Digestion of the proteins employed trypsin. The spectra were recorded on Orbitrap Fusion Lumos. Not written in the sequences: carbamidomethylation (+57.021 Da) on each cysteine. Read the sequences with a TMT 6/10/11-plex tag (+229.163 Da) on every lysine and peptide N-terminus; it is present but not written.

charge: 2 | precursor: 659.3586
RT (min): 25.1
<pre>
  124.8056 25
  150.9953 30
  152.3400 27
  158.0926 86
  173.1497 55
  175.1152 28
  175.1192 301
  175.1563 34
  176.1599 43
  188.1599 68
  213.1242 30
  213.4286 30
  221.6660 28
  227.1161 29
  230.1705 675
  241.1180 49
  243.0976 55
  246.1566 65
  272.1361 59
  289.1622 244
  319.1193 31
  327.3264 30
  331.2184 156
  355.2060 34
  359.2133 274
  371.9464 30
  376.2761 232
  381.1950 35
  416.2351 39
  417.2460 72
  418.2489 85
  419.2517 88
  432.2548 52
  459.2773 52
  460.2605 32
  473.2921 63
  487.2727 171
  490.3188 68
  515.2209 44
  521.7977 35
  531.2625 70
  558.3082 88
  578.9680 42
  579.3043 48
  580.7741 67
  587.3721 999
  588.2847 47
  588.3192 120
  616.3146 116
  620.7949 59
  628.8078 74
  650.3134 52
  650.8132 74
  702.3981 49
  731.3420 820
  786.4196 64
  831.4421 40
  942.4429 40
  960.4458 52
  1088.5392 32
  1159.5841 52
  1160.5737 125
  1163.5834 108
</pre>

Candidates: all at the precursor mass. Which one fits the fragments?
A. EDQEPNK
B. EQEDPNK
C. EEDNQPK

Pick B, EQEDPNK. The b and y ion matches total 6 for A, 10 for B and 3 for C.

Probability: 0.99
Assigned peaks:
y1 376.2761
y2 490.3188
y3 587.3721
y4 702.3981
y5 831.4421
b1 359.2133
b2 487.2727
b3 616.3146
b4 731.3420
b6 942.4429
y2-NH3 473.2921
a1 331.2184
a2 459.2773
a3 588.3192
whole tag 230.1705